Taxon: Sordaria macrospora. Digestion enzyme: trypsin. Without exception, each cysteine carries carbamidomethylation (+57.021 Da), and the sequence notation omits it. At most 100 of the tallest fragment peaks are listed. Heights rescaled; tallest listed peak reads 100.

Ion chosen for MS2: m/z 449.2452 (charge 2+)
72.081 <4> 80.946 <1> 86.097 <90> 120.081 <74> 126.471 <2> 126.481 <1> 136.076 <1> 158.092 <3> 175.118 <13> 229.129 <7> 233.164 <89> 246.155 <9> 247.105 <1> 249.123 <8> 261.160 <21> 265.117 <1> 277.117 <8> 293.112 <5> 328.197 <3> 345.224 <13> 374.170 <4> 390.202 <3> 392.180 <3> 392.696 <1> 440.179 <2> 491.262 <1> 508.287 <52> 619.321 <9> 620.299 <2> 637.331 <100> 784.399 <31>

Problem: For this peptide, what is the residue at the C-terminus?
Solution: R, that is, arginine.

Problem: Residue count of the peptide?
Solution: 7 residues in total.

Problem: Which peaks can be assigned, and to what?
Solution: 175.118 = y1 +R, 246.155 = y2 +A, 345.224 = y3 +V, 508.287 = y4 +Y, 637.331 = y5 +E, 784.399 = y6 +F, 261.160 = b2 +LF, 390.202 = b3 +E, 158.092 = y1-NH3, 229.129 = y2-NH3, 328.197 = y3-NH3, 491.262 = y4-NH3, 619.321 = y5-H2O, 620.299 = y5-NH3, 233.164 = a2, 249.123 = FE-CO internal, 265.117 = EY-CO internal, 277.117 = FE internal, 293.112 = EY internal, 374.170 = EYV-H2O internal, 392.180 = EYV internal, 440.179 = FEY internal, 72.081 = imm. V, 86.097 = imm. L/I, 120.081 = imm. F, 136.076 = imm. Y

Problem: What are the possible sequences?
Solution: LFEYVAR
Estimated confidence: firm, 99%
Could also be: nothing close